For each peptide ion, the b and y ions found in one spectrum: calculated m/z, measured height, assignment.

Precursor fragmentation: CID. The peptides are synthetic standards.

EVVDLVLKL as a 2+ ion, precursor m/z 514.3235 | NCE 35
229.118 5 b2
260.197 37 y2
328.187 3 b3
373.281 26 y3
400.268 11 y7 2+
443.214 3 b4
448.776 100 b8 2+
449.802 5 y8 2+
472.349 16 y4
556.298 2 b5
585.433 7 y5
655.366 4 b6
700.460 12 y6
768.450 18 b7
799.529 9 y7
896.545 34 b8
898.597 3 y8

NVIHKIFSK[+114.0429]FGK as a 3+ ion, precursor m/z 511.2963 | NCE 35
214.119 10 b2
327.203 4 b3
351.203 4 y3
353.224 2 b6 2+
414.224 3 y6 2+
426.758 3 b7 2+
464.262 2 b4
470.766 5 y7 2+
534.814 5 y8 2+
591.343 3 b9 2+
592.357 4 b5
593.341 4 y4
603.343 28 y9 2+
659.885 100 y10 2+
664.877 6 b10 2+
680.373 9 y5
693.388 3 b11 2+
705.441 2 b6
709.419 6 y11 2+
827.441 7 y6
940.525 3 y7
1068.620 3 y8

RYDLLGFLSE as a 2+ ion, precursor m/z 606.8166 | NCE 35
235.092 37 y2
348.177 34 y3
433.232 8 b7 2+
435.199 3 b3
489.774 38 b8 2+
495.245 11 y4
533.290 52 b9 2+
548.283 13 b4
552.266 32 y5
661.367 43 b5
665.350 11 y6
718.388 14 b6
778.435 2 y7
865.457 87 b7
978.541 100 b8
1065.573 29 b9

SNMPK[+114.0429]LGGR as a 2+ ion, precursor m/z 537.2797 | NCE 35
175.119 2 y1
202.082 31 b2
232.140 2 y2
289.162 15 y3
322.696 1 y5 2+
333.123 18 b3
371.222 94 y6 2+
402.246 14 y4
430.175 2 b4
436.742 77 y7 2+
450.224 1 b8 2+
493.764 4 y8 2+
644.384 4 y5
672.313 5 b5
741.437 100 y6
785.397 8 b6
842.419 2 b7
872.477 10 y7